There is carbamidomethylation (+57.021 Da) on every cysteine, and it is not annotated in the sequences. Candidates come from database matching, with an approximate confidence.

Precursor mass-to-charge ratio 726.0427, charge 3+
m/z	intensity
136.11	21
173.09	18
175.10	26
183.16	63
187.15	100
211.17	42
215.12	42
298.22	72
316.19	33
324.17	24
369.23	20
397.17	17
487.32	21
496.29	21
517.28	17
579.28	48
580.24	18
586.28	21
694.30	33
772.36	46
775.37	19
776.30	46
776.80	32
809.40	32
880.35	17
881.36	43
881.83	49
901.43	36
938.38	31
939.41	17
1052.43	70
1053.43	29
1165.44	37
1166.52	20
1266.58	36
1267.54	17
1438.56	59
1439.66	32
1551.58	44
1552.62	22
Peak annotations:
* 175.10 = y(1) +R
* 579.28 = y(4) +EKF
* 694.30 = y(5) +D
* 809.40 = y(6) +D
* 938.38 = y(7) +E
* 1052.43 = y(8) +N
* 1165.44 = y(9) +L
* 1266.58 = y(10) +T
* 1438.56 = y(12) +GD
* 1551.58 = y(13) +L
* 776.30 = y(13)^2
* 881.83 = y(15)^2 +PI
* 215.12 = b(2) +TI
* 316.19 = b(3) +T
* 298.22 = b(3)-H2O
* 397.17 = b(4)-H2O
* 187.15 = a(2)
* 580.24 = y(4)+i
* 939.41 = y(7)+i
* 1053.43 = y(8)+i
* 1166.52 = y(9)+i
* 1267.54 = y(10)+i
* 1439.66 = y(12)+i
* 1552.62 = y(13)+i
Best hit: TITVPILGDTLNEDDEKFR (prob. 99%)
Molecular formula: C95H154N24O34; Precursor mass error: +0.2 ppm; Bond coverage: 13 of 18; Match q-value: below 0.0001; Protein: Na-Ca exchanger/integrin-beta4 (Tery_0666, Q118G9); Position in protein: 730-748; Precursor neutral mass: 2175.106 Da; Order not fixed by the main ion series: T1-I2, P5-I6, G8-D9, E16-F18

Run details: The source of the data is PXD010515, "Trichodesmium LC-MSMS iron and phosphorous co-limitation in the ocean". The sample originates from Trichodesmium erythraeum IMS101. Sample conditions: strain: IMS101. Proteins were subjected to digestion with trypsin. Instrument for these spectra: Orbitrap Fusion. MS2 resolution: low (0.5 m/z tolerance).